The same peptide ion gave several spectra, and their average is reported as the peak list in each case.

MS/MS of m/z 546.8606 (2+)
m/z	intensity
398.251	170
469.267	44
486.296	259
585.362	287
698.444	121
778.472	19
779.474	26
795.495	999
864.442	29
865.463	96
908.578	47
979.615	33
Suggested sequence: IAIPIVPTIR (prob. 99%)
Modifications: none
Chemical formula: C52H93N13O12
Bond coverage: 6 of 9
Annotation: 398.251 y7^2, 469.267 y4-NH3, 486.296 y4, 585.362 y5, 698.444 y6, 778.472 y7-NH3, 795.495 y7, 908.578 y8, 979.615 y9

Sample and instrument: Derived from Zea mays. Which fragmentation method? CID.